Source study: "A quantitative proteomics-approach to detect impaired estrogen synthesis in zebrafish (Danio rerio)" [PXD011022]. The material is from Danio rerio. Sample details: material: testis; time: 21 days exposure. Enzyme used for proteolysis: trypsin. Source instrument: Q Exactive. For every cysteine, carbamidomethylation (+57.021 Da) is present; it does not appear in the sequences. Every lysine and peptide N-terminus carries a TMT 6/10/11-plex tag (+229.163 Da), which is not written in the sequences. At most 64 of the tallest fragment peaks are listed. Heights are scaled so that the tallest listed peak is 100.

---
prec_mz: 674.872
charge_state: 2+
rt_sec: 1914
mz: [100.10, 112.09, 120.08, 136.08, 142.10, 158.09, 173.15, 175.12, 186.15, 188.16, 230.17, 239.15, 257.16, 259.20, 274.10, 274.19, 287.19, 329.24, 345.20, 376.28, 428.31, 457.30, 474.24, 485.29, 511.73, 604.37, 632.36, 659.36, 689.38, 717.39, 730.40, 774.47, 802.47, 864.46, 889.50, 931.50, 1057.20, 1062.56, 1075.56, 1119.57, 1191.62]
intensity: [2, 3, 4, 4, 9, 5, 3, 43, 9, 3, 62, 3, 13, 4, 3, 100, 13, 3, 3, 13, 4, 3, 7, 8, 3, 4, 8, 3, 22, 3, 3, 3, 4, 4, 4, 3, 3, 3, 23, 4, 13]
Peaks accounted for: immonium R-NH3 = 112.09 | immonium F = 120.08 | y1-NH3 = 158.09 | y1 = 175.12 | intact tag = 230.17 | y2-NH3 = 257.16 | a1 = 259.20 | internal SAD = 274.10 | y2 = 274.19 | b1 = 287.19 | a3 = 457.30 | b3 = 485.29 | a4 = 604.37 | b4 = 632.36 | b5 = 689.38 | y7 = 717.39 | a6 = 774.47 | b6 = 802.47 | y8 = 864.46 | b7 = 889.50 | y10 = 1062.56 | b9 = 1075.56
Sequence: GPTFGLSADVR, 0.99
PTMs: only the fixed ones | Molecular formula: C57[13C]4H98N15[15N]O18 | Calculated mass: 1347.7350 Da | Share of listed intensity explained: 78% | Cleavages seen: 8 of 10 | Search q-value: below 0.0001 | Protein: Calponin 1, basic, smooth muscle, a isoform X1 (cnn1a, A0AC58JCE3) | Residues whose order the peaks leave open: P2-T3, A8-D9